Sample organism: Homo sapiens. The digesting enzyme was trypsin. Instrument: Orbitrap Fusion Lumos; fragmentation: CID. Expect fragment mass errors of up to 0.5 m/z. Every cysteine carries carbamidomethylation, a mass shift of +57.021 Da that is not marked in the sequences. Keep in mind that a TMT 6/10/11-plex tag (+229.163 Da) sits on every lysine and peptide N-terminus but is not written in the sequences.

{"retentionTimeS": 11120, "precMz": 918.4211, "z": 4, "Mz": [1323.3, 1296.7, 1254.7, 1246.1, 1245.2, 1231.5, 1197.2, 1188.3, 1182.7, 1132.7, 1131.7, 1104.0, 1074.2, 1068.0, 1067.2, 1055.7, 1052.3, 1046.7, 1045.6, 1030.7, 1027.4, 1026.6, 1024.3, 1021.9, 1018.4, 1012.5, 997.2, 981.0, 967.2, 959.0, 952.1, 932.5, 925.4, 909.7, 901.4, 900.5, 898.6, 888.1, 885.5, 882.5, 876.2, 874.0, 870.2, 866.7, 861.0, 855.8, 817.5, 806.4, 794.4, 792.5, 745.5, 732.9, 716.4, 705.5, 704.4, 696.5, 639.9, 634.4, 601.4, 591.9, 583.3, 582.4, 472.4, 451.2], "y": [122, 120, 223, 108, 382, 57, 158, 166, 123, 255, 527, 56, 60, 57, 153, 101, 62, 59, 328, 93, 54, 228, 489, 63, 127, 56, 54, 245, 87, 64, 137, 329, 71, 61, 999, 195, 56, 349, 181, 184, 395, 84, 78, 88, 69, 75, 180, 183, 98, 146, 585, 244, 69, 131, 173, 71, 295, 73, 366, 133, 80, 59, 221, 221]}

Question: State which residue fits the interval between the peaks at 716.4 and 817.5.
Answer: Measured gap 101.1 versus residue mass 101.0: a match to threonine (T).

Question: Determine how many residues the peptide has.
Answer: Residue count: 27.

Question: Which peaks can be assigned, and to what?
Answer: 472.4 y4, 601.4 y5, 716.4 y6, 817.5 y7, 932.5 y8, 1045.6 y9, 1182.7 y10, 591.9 y10++, 1296.7 y11, 1030.7 y16++, 1104.0 y17++, 1197.2 y19++, 1254.7 y20++, 1323.3 y21++, 882.5 y21+++, 634.4 b3, 794.4 b4, 925.4 b5, 1026.6 b6, 582.4 b7++, 639.9 b8++, 704.4 b9++, 732.9 b10++, 806.4 b11++, 888.1 b12++, 981.0 b13++, 1074.2 b14++, 1131.7 b15++, 1245.2 b17++, 876.2 b18+++, 1024.3 b22+++, 583.3 y5-H2O, 1188.3 b16++ or y19-H2O++, 1046.7 y9 iso1

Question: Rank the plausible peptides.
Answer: QIYCMTHDEGFYWWDLNHLDTDEPVTR (confident)

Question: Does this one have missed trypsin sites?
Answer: No site was missed.